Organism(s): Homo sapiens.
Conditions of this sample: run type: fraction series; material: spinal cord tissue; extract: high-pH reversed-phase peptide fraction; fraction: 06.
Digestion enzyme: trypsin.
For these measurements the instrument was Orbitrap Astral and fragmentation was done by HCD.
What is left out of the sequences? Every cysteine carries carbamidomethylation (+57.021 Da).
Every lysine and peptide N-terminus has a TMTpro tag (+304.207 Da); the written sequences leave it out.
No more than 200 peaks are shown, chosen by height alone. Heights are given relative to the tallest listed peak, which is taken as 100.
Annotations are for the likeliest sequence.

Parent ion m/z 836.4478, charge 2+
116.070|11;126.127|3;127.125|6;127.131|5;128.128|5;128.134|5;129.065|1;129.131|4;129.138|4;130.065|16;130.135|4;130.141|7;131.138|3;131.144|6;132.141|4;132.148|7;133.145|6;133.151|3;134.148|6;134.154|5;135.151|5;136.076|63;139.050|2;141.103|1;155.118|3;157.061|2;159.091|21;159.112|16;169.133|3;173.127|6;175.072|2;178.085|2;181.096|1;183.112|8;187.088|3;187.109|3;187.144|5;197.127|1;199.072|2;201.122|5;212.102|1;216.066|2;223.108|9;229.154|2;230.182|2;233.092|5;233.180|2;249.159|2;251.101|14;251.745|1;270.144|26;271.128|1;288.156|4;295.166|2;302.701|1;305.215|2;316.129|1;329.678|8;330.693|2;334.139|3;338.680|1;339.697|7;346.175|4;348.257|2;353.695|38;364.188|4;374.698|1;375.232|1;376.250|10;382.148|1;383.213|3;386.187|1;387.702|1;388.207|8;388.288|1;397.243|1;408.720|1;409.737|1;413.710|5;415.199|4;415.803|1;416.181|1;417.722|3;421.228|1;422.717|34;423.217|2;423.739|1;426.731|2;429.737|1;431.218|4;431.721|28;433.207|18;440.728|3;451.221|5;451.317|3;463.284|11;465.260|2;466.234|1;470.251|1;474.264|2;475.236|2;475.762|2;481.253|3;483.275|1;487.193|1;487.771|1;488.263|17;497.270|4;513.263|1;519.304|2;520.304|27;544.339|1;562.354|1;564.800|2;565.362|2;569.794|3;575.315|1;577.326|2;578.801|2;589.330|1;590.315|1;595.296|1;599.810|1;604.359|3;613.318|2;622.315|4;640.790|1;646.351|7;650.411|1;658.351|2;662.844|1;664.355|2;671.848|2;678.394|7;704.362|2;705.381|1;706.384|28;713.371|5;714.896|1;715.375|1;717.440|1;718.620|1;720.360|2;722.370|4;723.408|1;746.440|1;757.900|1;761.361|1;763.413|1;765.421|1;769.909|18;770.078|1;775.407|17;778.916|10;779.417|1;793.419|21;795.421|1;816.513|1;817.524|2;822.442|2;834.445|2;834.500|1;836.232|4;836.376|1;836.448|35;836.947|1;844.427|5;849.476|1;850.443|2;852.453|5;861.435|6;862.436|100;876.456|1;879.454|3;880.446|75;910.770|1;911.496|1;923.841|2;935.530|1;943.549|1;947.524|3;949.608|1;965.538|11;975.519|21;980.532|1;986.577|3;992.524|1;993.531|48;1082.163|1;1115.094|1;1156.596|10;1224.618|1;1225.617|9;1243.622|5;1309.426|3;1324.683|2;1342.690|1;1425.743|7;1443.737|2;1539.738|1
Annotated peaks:
mz,ion
116.070,y1 +P
229.154,y2 +I
376.250,b1 +A
463.284,b2 +S
520.304,b3 +G
706.384,b4 +W
793.419,b5 +S
880.446,b6 +S
993.531,b7 +I
1156.596,b8 +Y
1243.622,b9 +S
1342.690,b10 +V
1443.737,b11 +T
775.407,b5-H2O
862.436,b6-H2O
975.519,b7-H2O
1225.617,b9-H2O
1324.683,b10-H2O
1425.743,b11-H2O
348.257,a1
765.421,a5
852.453,a6
965.538,a7
836.448,precursor^2
157.061,SS-H2O internal
159.112,SV-CO internal
173.127,SI-CO internal
175.072,SS internal
183.112,SI-H2O internal
187.109,SV internal
201.122,SI internal
223.108,YS-CO internal
233.092,YS-H2O internal
251.101,YS internal
270.144,SSI-H2O internal
288.156,SSI internal
346.175,SIY-H2O internal
364.188,SIY internal
451.221,SSIY internal
136.076,Imm-Y
159.091,Imm-W
305.215,tag ion
126.127,reporter
127.125,reporter
127.131,reporter
128.128,reporter
128.134,reporter
129.131,reporter
129.138,reporter
130.135,reporter
130.141,reporter
131.138,reporter
131.144,reporter
132.141,reporter
132.148,reporter
133.145,reporter
133.151,reporter
134.148,reporter
134.154,reporter
135.151,reporter
836.947,precursor^2+i
Proposed peptides:
1. ASGWSSIYSVTIP (prob. 0.99)
Modified residues: only the fixed ones
Formula: C71[13C]7H119N15[15N]2O23
Precursor error: -1.8 ppm
Matched intensity: 63%
Bonds covered: 12 of 12
Protein match: Isoform 4 of Septin-8 (SEPTIN8, Q92599-4)
Organism: Homo sapiens
Observed mass: 1670.881 Da